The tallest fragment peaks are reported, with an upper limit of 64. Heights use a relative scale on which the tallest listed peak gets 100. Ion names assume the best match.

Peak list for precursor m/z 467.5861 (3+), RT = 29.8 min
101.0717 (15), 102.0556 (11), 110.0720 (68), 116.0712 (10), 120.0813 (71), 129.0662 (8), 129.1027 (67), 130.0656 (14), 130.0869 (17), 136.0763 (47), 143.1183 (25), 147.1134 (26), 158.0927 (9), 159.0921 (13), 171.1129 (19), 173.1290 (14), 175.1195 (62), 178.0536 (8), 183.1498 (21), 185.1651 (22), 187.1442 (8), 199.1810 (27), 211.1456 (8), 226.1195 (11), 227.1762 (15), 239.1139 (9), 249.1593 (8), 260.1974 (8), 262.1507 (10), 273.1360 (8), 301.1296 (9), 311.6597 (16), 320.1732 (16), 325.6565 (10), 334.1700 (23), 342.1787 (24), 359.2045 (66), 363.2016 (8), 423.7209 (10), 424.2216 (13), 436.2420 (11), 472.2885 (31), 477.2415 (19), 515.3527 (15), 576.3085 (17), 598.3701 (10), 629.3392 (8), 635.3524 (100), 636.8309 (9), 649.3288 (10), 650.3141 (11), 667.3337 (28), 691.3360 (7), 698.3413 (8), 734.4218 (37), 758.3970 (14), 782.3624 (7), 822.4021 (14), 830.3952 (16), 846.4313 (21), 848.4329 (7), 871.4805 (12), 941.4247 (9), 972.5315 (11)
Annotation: 635.3524: y_5, 110.0720: Imm-H, 359.2045: y_3, 175.1195: y_1, 136.0763: Imm-Y, 734.4218: y_6, 472.2885: y_4, 667.3337: b_5, 342.1787: y_3-17, 334.1700: b_5^2, 183.1498: internal-IP-28, 159.0921: Imm-W, 871.4805: y_7, 226.1195: b_2-17, 436.2420: y_7^2, 972.5315: y_8, 262.1507: y_2, 325.6565: b_5-17^2, 636.8309: y_10^2, 158.0927: y_1-17, 239.1139: internal-TH, 301.1296: internal-NW, 273.1360: internal-NW-28, 211.1456: internal-IP
Peptide candidates:
  KNWTHVYIPSR, 0.99
PTMs: none
Calculated mass: 1399.7361 Da
Error: +0.3 ppm
Bonds covered: 9 of 10
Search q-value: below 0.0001
Protein match: 1,4-alpha-glucan-branching enzyme (FUG_LOCUS72796, A0A2H3GDS6)
Residues: 682-692
Protein's organism: Gibberella zeae
Neutral mass: 1399.736 Da
Order not fixed by the main ion series: N2-W3

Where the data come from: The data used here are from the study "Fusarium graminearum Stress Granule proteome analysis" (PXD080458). Organism(s): Fusarium graminearum. The protease used was trypsin. Instrument for these spectra: Q Exactive.